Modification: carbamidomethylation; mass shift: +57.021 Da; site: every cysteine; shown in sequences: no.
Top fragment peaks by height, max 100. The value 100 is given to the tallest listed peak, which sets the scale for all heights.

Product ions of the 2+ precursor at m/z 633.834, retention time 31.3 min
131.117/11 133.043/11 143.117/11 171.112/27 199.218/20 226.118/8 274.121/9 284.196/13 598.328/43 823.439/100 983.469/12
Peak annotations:
598.328 y5+
823.439 y7+ +PQ
983.469 y8+ +C
171.112 b2+ +AV
284.196 b3+ +L
226.118 y2-H2O+
143.117 a2+
274.121 internal-LC
133.043 imm C(cam)
ID: AVLCPQPTRPQ
Match probability: 0.90
Elemental formula: C54H91N17O16S; Bond coverage: 4 of 10; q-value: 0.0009; Source protein: Ras-related C3 botulinum toxin substrate 2 (RAC2, Q9TU25); Location: 175-185; Organism: Bos taurus; Stretches of unproven order: A1-V2, P5-Q6, P7-Q11

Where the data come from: Sample: Bos taurus. Recorded for this sample: strain: TBL20 (BL20 infected with Theileria annulata Hissar); material: extracellular vesicles from culture supernatant; treatment: Theileria annulata infection; time: 12 hours conditioning; medium: RPMI with 20% EV-depleted fetal calf serum; extract: ultracentrifugation EV pellet, tryptic digest. Enzyme used for proteolysis: trypsin. The peptides were measured on Q Exactive.